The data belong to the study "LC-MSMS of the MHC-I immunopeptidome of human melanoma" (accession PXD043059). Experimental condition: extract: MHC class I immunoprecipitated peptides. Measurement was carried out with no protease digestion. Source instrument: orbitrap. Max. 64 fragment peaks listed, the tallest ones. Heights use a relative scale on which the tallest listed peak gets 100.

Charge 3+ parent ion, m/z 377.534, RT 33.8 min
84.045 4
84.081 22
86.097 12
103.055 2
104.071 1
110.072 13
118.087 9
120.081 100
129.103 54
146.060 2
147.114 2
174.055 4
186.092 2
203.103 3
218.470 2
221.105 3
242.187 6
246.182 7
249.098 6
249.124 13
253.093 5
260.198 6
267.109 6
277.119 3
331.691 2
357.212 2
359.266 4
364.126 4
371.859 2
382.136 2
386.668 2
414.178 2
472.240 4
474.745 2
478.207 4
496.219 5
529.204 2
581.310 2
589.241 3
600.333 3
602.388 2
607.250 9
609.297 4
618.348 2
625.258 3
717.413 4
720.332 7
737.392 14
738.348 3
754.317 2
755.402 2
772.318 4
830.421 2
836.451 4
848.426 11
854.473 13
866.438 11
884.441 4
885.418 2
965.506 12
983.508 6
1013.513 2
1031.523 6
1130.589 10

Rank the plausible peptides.
FEHDKDLKV, probability 99%

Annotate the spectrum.
y1 +V at 118.087 | y2 +K at 246.182 | y3 +L at 359.266 | y5 +KD at 602.388 | y6 +D at 717.413 | y7 +H at 854.473 | y8 +E at 983.508 | b2 +FE at 277.119 | b3 +H at 414.178 | b4 +D at 529.204 | b6 +KD at 772.318 | b6++ at 386.668 | b7 +L at 885.418 | b8 +K at 1013.513 | y8-H2O at 965.506 | b6-H2O at 754.317 | a2 at 249.124 | prec-NH3+++ at 371.859 | prec at 1130.589 | int LK at 242.187 | int EH-H2O at 249.098 | int HD at 253.093 | int EH at 267.109 | int KDL at 357.212 | int EHD-H2O at 364.126 | int EHD at 382.136 | int DKDL at 472.240 | int HDKD at 496.219 | imm E-H2O at 84.045 | imm K-NH3 at 84.081 | imm L/I at 86.097 | imm H at 110.072 | imm F at 120.081